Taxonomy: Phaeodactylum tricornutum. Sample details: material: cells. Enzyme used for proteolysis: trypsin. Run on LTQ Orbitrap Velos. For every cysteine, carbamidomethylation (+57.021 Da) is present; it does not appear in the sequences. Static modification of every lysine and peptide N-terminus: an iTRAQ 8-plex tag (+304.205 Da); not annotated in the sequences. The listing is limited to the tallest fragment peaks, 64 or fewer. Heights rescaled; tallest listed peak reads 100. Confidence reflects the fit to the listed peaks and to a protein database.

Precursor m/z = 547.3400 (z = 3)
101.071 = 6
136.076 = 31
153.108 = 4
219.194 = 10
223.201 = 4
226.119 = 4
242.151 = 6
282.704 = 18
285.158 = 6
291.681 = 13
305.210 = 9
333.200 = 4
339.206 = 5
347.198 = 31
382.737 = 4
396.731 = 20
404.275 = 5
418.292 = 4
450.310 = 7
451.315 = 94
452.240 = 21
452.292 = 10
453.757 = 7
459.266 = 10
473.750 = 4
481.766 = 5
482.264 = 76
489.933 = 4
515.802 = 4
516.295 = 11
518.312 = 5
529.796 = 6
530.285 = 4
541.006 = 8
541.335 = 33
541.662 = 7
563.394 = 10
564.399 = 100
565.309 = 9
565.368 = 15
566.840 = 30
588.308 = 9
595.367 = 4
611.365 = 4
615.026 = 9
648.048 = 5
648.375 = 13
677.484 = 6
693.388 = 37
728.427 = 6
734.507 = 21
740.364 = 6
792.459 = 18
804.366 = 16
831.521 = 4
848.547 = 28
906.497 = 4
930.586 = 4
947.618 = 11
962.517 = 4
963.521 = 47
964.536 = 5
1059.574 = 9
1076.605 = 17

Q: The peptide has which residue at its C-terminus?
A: Lysine (K)

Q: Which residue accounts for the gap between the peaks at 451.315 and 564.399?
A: They sit 113.084 apart, and that matches leucine or isoleucine (L/I) (residue mass 113.084).

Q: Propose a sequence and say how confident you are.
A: M(+15.99)IQVNGLLK
Estimated confidence: 99%

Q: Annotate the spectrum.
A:
ion	m/z
y1 +K	451.32
y2 +L	564.40
y2^2+	282.70
y3 +L	677.48
y4 +G	734.51
y5 +N	848.55
y6 +V	947.62
b1 +M(+15.99)	452.24
b3 +IQ	693.39
b4 +V	792.46
b5 +N	906.50
b6 +G	963.52
b7 +L	1076.61
y5-NH3	831.52
y6-NH3	930.59
b7-NH3	1059.57
p-H2O^3+	541.34
p-NH3^3+	541.66
int(IQ)	242.15
Q immonium	101.07
whole tag	305.21

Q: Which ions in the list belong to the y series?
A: y1, y2, y3, y4, y5 and y6.

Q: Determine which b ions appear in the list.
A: b1, b3, b4, b5, b6 and b7.

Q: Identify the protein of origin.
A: Vacuolar protein sorting-associated protein 52 homolog (PTTT1_LOCUS21050, A0A8J9SV90), residues 187 to 195.

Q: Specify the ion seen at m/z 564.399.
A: What appears at m/z 564.399 is y2, namely the last 2 residues (LK), charge 1+.